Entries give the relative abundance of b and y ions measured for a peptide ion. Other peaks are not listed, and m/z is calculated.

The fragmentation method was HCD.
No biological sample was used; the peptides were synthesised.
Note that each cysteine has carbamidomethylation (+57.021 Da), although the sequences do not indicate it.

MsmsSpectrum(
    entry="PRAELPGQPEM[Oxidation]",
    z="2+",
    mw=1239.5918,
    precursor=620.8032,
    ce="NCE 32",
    mass=[166.053, 254.161, 295.096, 332.692, 361.203, 392.149, 425.233, 454.241, 473.759, 567.325, 664.378, 674.281, 721.399, 849.458, 1075.553],
    int=[24, 3, 9, 2, 1, 83, 5, 17, 2, 33, 3, 11, 13, 100, 9],
    annotation=["y1", "b2", "y2", "b6++", "b7++", "y3", "b8++", "b4", "b9++", "b5", "b6", "y6", "b7", "b8", "b10"]
)

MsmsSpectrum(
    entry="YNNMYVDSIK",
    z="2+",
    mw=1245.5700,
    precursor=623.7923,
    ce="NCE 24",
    mass=[147.113, 260.197, 278.114, 347.229, 392.156, 462.256, 485.239, 523.197, 542.261, 561.324, 686.260, 724.388, 785.329, 855.428, 900.356, 969.471, 1083.514],
    int=[11, 3, 73, 13, 30, 23, 5, 11, 7, 35, 4, 85, 2, 40, 2, 100, 23],
    annotation=["y1", "y2", "b2", "y3", "b3", "y4", "y8++", "b4", "y9++", "y5", "b5", "y6", "b6", "y7", "b7", "y8", "y9"]
)

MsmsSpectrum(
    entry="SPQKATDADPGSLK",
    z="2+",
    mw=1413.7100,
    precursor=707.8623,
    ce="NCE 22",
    mass=[147.113, 260.197, 313.151, 441.246, 501.303, 512.283, 551.791, 613.330, 615.820, 616.330, 664.346, 687.367, 728.357, 799.394, 802.394, 903.442, 914.421, 974.479, 1102.574, 1155.528, 1230.632, 1268.612],
    int=[2, 2, 3, 8, 100, 8, 2, 3, 13, 8, 4, 9, 11, 2, 4, 9, 78, 14, 5, 2, 2, 2],
    annotation=["y1", "y2", "b3", "b4", "y5", "b5", "y11++", "b6", "y12++", "y6", "y13++", "y7", "b7", "b8", "y8", "y9", "b9", "y10", "y11", "b12", "y12", "b13"]
)

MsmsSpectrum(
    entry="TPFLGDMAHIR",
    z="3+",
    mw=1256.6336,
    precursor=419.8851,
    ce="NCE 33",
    mass=[175.119, 199.108, 213.135, 248.653, 288.203, 314.173, 346.176, 371.687, 400.198, 425.262, 456.740, 459.260, 496.299, 530.274, 578.800, 627.340, 631.309, 742.366, 799.388, 912.472, 1059.540],
    int=[26, 14, 25, 9, 28, 18, 8, 11, 40, 49, 37, 2, 47, 21, 1, 40, 5, 16, 100, 22, 4],
    annotation=["y1", "b2", "y3++", "y4++", "y2", "y5++", "b3", "y6++", "y7++", "y3", "y8++", "b4", "y4", "y9++", "y10++", "y5", "b6", "y6", "y7", "y8", "y9"]
)

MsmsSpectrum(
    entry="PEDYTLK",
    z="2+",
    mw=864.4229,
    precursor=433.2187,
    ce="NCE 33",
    mass=[147.113, 227.103, 260.197, 342.130, 361.245, 505.193, 524.308, 606.241, 639.335, 768.377],
    int=[100, 37, 48, 76, 31, 24, 30, 14, 53, 91],
    annotation=["y1", "b2", "y2", "b3", "y3", "b4", "y4", "b5", "y5", "y6"]
)